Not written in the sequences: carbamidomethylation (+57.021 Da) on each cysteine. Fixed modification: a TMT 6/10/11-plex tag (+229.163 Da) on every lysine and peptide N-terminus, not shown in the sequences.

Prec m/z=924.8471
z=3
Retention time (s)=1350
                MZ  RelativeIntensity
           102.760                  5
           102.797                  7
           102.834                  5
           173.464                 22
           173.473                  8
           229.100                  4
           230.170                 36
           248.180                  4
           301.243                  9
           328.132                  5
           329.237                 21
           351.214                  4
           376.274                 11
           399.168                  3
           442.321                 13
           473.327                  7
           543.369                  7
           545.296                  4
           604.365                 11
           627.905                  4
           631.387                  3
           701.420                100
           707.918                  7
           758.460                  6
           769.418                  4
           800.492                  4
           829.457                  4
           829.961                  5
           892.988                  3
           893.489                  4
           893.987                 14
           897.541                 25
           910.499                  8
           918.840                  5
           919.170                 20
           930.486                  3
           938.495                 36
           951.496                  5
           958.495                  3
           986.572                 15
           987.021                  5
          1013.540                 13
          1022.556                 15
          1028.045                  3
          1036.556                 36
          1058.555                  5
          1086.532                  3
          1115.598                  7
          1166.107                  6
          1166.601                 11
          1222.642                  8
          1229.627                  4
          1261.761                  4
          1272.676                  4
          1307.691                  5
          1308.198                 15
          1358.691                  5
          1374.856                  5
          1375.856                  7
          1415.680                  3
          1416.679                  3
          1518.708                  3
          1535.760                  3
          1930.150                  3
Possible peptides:
#1 VITNTLDENECKPVPPMK	secure, 99%
Molecular formula: C113[13C]12H209N26[15N]3O36S2 | Bonds covered: 15 of 17 | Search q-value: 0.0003 | Taxon: Chaetomium thermophilum | Measured neutral mass: 2771.519 Da
Fragment annotation: 229.100: int PM, 230.170: intact tag, 301.243: a1, 329.237: b1, 351.214: y4²⁺, 376.274: y1, 442.321: b2, 543.369: b3, 604.365: y3, 627.905: y7²⁺, 701.420: y4, 707.918: y8²⁺, 758.460: b5, 800.492: y5, 829.457: y10²⁺, 829.961: y10²⁺ isotope, 893.987: y11²⁺, 897.541: y6, 918.840: precursor-H2O³⁺, 919.170: precursor-NH3³⁺, 938.495: b12²⁺, 951.496: y12²⁺, 986.572: b7, 987.021: b13²⁺, 1028.045: b14-NH3²⁺, 1036.556: b14²⁺, 1058.555: y14²⁺, 1115.598: b8, 1166.107: y16²⁺, 1166.601: y16²⁺ isotope, 1222.642: y17²⁺, 1358.691: b10, 1518.708: b11

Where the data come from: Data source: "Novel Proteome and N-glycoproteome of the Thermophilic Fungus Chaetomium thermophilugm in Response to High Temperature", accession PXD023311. The sample originates from Thermochaetoides thermophila. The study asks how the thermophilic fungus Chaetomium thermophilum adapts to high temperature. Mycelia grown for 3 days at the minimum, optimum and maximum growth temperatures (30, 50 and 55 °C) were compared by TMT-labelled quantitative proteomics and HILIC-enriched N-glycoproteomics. Experimental condition: strain: CGMCC 3.17990; material: mycelium; medium: CCM medium; time: 3 days growth; temperature: 30, 50 and 55 °C mixed in one TMT set; fraction: 4. The proteins had been digested by trypsin. Mass spectrometer: Q Exactive Plus. Fragmentation method: HCD.